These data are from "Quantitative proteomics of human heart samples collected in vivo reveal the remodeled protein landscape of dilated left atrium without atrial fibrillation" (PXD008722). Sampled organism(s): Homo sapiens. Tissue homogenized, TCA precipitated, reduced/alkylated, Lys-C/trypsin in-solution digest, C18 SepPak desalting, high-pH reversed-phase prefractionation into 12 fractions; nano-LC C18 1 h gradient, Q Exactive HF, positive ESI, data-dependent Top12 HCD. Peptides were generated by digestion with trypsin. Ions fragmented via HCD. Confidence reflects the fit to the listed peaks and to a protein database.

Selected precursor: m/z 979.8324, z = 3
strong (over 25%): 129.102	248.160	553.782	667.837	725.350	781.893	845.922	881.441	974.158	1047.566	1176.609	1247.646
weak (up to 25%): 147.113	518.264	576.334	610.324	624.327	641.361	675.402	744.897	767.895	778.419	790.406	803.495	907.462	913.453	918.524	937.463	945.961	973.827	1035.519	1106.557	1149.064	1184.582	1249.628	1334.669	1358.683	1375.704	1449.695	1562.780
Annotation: 147.11: y1 +K | 248.16: y2 +T | 576.33: y5 +NTL | 675.40: y6 +V | 803.50: y7 +K | 918.52: y8 +D | 1047.57: y9 +E | 1176.61: y10 +E | 1247.65: y11 +A | 624.33: y11(2+) | 1375.70: y12 +Q | 744.90: y13(2+) +L | 1149.06: y20(2+) | 1184.58: y21(2+) +A | 913.45: y24(3+) +LQE | 641.36: b6 | 778.42: b7 +H | 907.46: b8 +Q(+0.98) | 1035.52: b9 +Q | 518.26: b9(2+) | 1106.56: b10 +A | 553.78: b10(2+) | 610.32: b11(2+) +L | 1334.67: b12 +D | 667.84: b12(2+) | 1449.70: b13 +D | 725.35: b13(2+) | 1562.78: b14 +L | 781.89: b14(2+) | 845.92: b15(2+) +Q | 881.44: b16(2+) +A | 945.96: b17(2+) +E | 129.10: y1-H2O | 1358.68: y12-NH3 | 973.83: precursor-H2O(3+) | 974.16: precursor-NH3(3+)
Proposed sequence: KALQEAHQ(+0.98)QALDDLQAEEDKVNTLTK (prob. 0.85) or KALQEAHQQ(+0.98)ALDDLQAEEDKVNTLTK (prob. 0.10)
Same sequence; the site is what is uncertain.
Formula: C124H205N35O47
Share of listed intensity explained: 94%
Backbone bonds with an ion: 20 of 25
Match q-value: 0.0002
Taxon: Homo sapiens
Neutral mass: 2936.475 Da